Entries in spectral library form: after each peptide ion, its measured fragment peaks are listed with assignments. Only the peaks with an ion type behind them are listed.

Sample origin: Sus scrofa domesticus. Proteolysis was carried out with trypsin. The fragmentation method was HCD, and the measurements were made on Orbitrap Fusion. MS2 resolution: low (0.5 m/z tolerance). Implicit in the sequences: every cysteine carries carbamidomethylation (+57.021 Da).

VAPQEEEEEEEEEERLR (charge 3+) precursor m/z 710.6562
'143.05': 33 a(2)+
'171.02': 23 b(2)+
'175.14': 42 y(1)+
'270.10': 11 y(2)-H2O+
'457.02': 12 b(8)++
'481.00': 14 y(7)++
'556.39': 10 y(4)-NH3+
'573.29': 11 y(4)+
'609.99': 15 y(9)++
'654.06': 85 y(15)+++ or b(6)+
'738.81': 26 y(11)++
'803.63': 53 y(12)++
'867.86': 88 y(13)++
'912.41': 10 b(8)+
'931.96': 91 y(14)++
'980.61': 100 y(15)++
'1015.88': 9 y(16)++
Probability correct: 99%

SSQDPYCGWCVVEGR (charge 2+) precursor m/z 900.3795
'136.14': 43 imm(Y)
'147.23': 50 a(2)+
'175.14': 50 b(2)+ or y(1)+
'232.18': 34 y(2)+
'343.21': 29 y(3)-H2O+
'361.25': 36 y(3)+
'400.31': 34 b(4)-H2O+
'443.29': 29 y(4)-NH3+
'515.28': 35 b(5)+
'559.36': 44 y(5)+
'719.74': 74 y(6)+
'905.71': 36 y(7)+
'962.66': 100 y(8)+
'1122.71': 66 y(9)+
'1123.70': 41 y(9)+ M+1
'1383.01': 87 y(11)+
'1384.00': 76 y(11)+ M+1
Probability correct: 99%

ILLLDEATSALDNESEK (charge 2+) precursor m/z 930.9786
'199.25': 50 a(2)+
'227.22': 100 b(2)+
'340.31': 35 b(3)+
'363.35': 11 y(3)+
'606.47': 11 y(5)+
'721.54': 22 y(6)+
'834.59': 16 y(7)+
'905.66': 12 y(8)+
'992.77': 32 y(9)+
'993.71': 11 y(9)+ M+1
'1093.75': 26 y(10)+
'1094.78': 15 y(10)+ M+1
'1164.83': 20 y(11)+
'1165.76': 14 y(11)+ M+1
'1293.92': 9 y(12)+
'1408.93': 16 y(13)+
'1409.91': 12 y(13)+ M+1
Probability correct: 99%

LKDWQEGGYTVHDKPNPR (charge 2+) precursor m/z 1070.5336
'159.02': 4 imm(W)
'174.99': 5 y(1)+
'242.20': 10 b(2)+
'255.12': 8 y(2)-NH3+
'272.19': 19 y(2)+
'339.26': 4 b(3)-H2O+
'357.19': 11 b(3)+
'369.15': 6 y(3)-NH3+
'483.25': 41 y(4)+
'484.22': 14 y(4)+ M+1
'515.27': 6 a(4)+
'526.23': 4 b(4)-NH3+
'543.26': 4 b(4)+
'594.38': 4 y(5)-NH3+
'611.38': 100 y(5)+
'612.38': 29 y(5)+ M+1
'726.33': 16 y(6)+
'727.36': 9 y(6)+ M+1
'863.44': 31 y(7)+
'864.52': 17 y(7)+ M+1
'892.72': 25 y(15)++
'950.31': 23 y(16)++
'962.57': 8 y(8)+
'963.58': 6 y(8)+ M+1
'1014.18': 9 y(17)++
'1062.34': 20 parent-NH3++
'1226.56': 5 y(10)+
'1227.64': 5 y(10)+ M+1
'1283.66': 8 y(11)+
'1284.71': 6 y(11)+ M+1
'1340.73': 21 y(12)+
'1341.69': 18 y(12)+ M+1
'1414.74': 5 b(12)+
'1469.73': 14 y(13)+
'1470.73': 14 y(13)+ M+1
'1529.72': 16 b(13)+
'1530.76': 11 b(13)+ M+1
'1597.87': 6 y(14)+
'1598.84': 4 y(14)+ M+1
'1657.88': 4 b(14)+
Probability correct: 99%

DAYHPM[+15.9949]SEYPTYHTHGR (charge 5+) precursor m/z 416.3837
'136.01': 100 imm(Y)
'175.18': 9 y(1)+
'232.15': 7 y(2)+
'304.29': 15 y(5)++
'332.12': 7 b(3)-H2O+
'369.17': 14 y(3)+
'469.23': 4 b(4)-H2O+
'470.31': 24 y(4)+
'471.27': 8 y(4)+ M+1
'487.19': 4 b(4)+
'607.32': 13 y(5)+
'608.29': 3 y(5)+ M+1
'770.45': 7 y(6)+
Probability correct: 99%

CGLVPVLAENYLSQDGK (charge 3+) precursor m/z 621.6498
'133.11': 28 a(1)+
'135.94': 54 imm(Y)
'147.20': 13 y(1)+
'204.18': 31 y(2)+
'218.11': 21 b(2)+
'319.24': 41 y(3)+
'331.21': 100 b(3)+
'430.30': 81 b(4)+
'431.25': 15 b(4)+ M+1
'447.39': 18 y(4)+
'517.34': 16 y(5)-NH3+
'534.39': 80 y(5)+
'535.45': 19 y(5)+ M+1
'626.50': 60 b(6)+
'627.60': 18 b(6)+ M+1
'647.55': 52 y(6)+
'648.52': 16 y(6)+ M+1
'739.67': 28 b(7)+
'810.71': 36 y(7)+ or b(8)+
'924.76': 26 y(8)+
'925.67': 12 y(8)+ M+1
'1053.78': 15 b(10)+ or y(9)+
'1124.77': 14 y(10)+
Probability correct: 99%